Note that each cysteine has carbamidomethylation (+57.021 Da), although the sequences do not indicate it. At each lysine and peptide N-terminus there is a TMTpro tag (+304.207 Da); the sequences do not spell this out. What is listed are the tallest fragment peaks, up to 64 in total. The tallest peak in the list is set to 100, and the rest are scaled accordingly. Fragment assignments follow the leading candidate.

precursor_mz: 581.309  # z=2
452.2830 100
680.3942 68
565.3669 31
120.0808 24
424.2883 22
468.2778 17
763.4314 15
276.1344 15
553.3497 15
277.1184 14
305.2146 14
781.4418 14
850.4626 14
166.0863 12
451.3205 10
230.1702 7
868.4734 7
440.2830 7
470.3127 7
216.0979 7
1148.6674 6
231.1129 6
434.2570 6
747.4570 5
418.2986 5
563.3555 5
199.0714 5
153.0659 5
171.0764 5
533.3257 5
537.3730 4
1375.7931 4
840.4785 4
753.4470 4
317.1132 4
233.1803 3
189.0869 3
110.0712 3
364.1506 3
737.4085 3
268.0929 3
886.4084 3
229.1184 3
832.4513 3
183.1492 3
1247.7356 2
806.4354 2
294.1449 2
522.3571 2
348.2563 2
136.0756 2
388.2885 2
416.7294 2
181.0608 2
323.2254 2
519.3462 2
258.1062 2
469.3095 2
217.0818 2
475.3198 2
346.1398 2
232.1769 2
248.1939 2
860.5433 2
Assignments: 166.0863: y1 | 294.1449: y2 | 452.2830: b1 | 565.3669: b2 | 680.3942: b3 | 781.4418: b4 | 868.4734: b5 | 276.1344: y2-H2O | 277.1184: y2-NH3 | 364.1506: y3-NH3 | 763.4314: b4-H2O | 850.4626: b5-H2O | 424.2883: a1 | 537.3730: a2 | 753.4470: a4 | 840.4785: a5 | 171.0764: int. TS-H2O | 189.0869: int. TS | 199.0714: int. DT-H2O | 216.0979: int. SQ | 217.0818: int. DT | 229.1184: int. ID | 120.0808: Imm-F | 305.2146: tag ion
Candidates:
#1 FIDTSQF (high)
Modifications: only the fixed ones | Formula: C48[13C]7H81N9[15N]2O16 | Calculated monoisotopic mass: 1160.6038 Da | Intensity explained: 70% | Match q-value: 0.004

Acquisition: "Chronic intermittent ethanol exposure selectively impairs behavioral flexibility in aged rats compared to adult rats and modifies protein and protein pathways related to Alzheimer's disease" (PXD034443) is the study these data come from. Sampled organism(s): Rattus norvegicus. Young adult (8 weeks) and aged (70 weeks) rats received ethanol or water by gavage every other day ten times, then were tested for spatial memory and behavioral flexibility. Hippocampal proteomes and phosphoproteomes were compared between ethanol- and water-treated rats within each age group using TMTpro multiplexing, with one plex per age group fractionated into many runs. Sample conditions: material: hippocampus; time: young adult (8 weeks old at start); tmt mix: ethanol gavage and water gavage rats; fraction: 4. The proteins had been digested by trypsin. Data acquired on Q Exactive HF.